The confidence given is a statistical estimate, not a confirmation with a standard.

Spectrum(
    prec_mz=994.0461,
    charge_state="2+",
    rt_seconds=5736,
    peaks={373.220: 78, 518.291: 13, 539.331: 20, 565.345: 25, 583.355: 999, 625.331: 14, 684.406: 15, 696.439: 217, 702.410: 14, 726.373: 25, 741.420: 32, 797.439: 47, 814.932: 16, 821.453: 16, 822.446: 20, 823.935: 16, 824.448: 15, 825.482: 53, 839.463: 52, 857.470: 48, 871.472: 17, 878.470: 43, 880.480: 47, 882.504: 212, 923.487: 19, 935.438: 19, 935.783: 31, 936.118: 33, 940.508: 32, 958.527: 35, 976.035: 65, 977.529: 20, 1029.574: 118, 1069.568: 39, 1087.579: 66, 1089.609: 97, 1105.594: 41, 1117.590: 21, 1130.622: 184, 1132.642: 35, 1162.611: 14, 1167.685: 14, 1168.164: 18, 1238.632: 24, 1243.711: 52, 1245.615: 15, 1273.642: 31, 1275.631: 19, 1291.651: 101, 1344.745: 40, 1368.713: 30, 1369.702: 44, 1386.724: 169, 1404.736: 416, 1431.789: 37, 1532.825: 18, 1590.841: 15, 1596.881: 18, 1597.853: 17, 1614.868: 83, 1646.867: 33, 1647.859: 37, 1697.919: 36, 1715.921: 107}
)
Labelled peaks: 583.355 = y5, 1404.736 = b14, 696.439 = y6, 882.504 = y8, 1130.622 = y10, 1386.724 = b14-H2O, 1029.574 = y9, 1715.921 = b17, 1291.651 = b13, 1614.868 = b16, 373.220 = y3, 1087.579 = b11-H2O, 825.482 = y7, 1243.711 = y11, 839.463 = b9-H2O, 857.470 = b9, 880.480 = y17++, 1105.594 = b11, 1344.745 = y12, 1647.859 = y16 13C, 1431.789 = y13, 1697.919 = b17-H2O, 958.527 = b10, 1646.867 = y16, 940.508 = b10-H2O, 1273.642 = b13-H2O, 565.345 = y5-H2O, 726.373 = b8-H2O, 1596.881 = b16-H2O, 1532.825 = y14, 871.472 = y17-H2O++, 1597.853 = b16-NH3, 814.932 = y16-H2O++, 823.935 = y16++, 1162.611 = b12, 625.331 = b7-H2O
Shortlist:
1. NLLGGTSTLTFGELPLTPR - confident
Intensity explained: 82%
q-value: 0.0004
Order taken from the database: N1-L2, P15-L16, P18-R19

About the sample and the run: Sample conditions: organism: acid mine drainage microbial community; material: biofilm; time: time point 0; setting: laboratory bioreactor, 40 °C, aerobic. Digestion was done with trypsin. MS instrument: LTQ Orbitrap Velos | fragmentation: CID.